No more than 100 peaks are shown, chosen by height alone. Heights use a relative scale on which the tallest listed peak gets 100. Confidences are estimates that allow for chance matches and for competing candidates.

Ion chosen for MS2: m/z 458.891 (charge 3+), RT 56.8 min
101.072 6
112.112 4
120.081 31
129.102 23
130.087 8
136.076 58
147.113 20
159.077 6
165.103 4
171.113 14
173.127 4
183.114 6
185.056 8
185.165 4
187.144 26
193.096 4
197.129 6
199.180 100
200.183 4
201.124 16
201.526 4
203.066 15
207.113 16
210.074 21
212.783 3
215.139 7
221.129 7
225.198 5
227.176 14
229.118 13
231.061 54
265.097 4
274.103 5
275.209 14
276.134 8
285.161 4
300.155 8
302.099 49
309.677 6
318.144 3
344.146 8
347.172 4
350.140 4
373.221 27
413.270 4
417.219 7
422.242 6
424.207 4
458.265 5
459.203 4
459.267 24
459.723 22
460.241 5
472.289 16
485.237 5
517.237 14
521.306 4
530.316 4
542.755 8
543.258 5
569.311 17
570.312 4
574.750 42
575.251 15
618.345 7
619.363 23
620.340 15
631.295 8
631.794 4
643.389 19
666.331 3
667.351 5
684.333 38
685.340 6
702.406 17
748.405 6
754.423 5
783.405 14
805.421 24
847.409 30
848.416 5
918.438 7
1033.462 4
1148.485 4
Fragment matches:
- y1, 147.113
- y2, 275.209
- y3, 422.242
- y4, 569.311
- y4 2+, 285.161
- y5, 684.333
- y6, 847.409
- y6 2+, 424.207
- y7, 918.438
- y8, 1033.462
- y8 2+, 517.237
- y9, 1148.485
- y9 2+, 574.750
- y10 2+, 631.295
- b2, 227.176
- y1-H2O, 129.102
- y1-NH3, 130.087
- y5-CH4SO, 620.340
- y5-H2O, 666.331
- y6-CH4SO, 783.405
- y8-CH4SO 2+, 485.237
- y9-CH4SO 2+, 542.755
- a2, 199.180
- ID-CO internal, 201.124
- DD-CO internal, 203.066
- ID internal, 229.118
- DD internal, 231.061
- DDA internal, 302.099
- IDD internal, 344.146
- immonium F, 120.081
- immonium Y, 136.076
- a2 M+1, 200.183
- y9-CH4SO 2+ M+1, 543.258
- y4 M+1, 570.312
- y9 2+ M+1, 575.251
- y10 2+ M+1, 631.794
- y5 M+1, 685.340
- y6 M+1, 848.416
Best match: LIDDAYDFM[+15.9949]KK - firm, 99%
Mods: oxidation on M9
Bond coverage: 10 of 10
Source protein: Small ribosomal subunit protein uS2 (rpsB, A0A3Q8CAP0)
Protein positions: 49-59
Protein's organism: Liquorilactobacillus hordei
Residues the ladder does not order: none
Probably co-isolated: LGEFVPTR, charge 2, m/z 459.76; its peaks: b2 171.113, b3 300.155, y3 373.221, y4 472.289, y6 748.405, y7 805.421

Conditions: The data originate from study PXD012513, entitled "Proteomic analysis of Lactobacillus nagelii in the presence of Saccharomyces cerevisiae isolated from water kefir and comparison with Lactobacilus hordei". Conditions of this sample: organism: Liquorilactobacillus hordei; strain: TMW 1.1822; material: whole culture cells; treatment: none (single culture); time: 10 hour; medium: water kefir medium. For digestion, trypsin was used. Acquired on Q Exactive HF with HCD.